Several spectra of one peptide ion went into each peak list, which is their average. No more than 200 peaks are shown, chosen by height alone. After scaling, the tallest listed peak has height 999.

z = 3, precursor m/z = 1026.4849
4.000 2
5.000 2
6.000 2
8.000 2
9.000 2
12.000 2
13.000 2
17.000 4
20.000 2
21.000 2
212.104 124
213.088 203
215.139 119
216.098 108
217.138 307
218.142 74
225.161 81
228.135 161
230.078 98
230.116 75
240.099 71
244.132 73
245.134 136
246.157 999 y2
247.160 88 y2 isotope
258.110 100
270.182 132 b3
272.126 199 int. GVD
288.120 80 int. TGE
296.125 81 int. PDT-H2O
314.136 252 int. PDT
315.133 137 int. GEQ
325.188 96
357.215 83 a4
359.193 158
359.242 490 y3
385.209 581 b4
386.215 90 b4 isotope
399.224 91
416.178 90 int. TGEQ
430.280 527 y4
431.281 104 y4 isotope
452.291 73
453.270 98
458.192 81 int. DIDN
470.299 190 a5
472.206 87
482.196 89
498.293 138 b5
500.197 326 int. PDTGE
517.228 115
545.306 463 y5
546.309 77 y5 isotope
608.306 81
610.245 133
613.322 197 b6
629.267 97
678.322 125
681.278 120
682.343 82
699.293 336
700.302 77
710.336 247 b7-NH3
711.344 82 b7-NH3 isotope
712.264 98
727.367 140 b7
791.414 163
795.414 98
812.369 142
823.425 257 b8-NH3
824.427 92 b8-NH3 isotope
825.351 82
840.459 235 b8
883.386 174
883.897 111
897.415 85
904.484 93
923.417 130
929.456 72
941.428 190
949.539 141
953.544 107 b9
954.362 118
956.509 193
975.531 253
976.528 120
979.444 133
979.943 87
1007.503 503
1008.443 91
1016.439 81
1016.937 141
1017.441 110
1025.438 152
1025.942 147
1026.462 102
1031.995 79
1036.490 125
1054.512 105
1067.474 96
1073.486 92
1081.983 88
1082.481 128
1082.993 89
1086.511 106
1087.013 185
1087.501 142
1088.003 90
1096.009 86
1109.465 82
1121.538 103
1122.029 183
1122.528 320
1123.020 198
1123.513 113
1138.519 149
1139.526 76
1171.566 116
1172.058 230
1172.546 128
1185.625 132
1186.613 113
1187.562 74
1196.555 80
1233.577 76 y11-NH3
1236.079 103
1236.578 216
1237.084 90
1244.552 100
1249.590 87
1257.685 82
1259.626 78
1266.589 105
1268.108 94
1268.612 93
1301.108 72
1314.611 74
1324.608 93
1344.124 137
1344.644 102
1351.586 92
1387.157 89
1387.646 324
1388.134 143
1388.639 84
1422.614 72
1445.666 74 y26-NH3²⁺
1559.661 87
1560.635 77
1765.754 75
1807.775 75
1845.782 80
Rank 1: LGVDIDNLLC[+57.0215]SQPDTGEQALEIC[+47.9847]DALAR (0.90)
Chemical formula: C126H209N35O50S2
Cleavages seen: 11 of 27
Stretches of unproven order: L1-V3, C10-C23, A27-R28

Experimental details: Sample organism: Escherichia coli. Peptide fragmentation: HCD.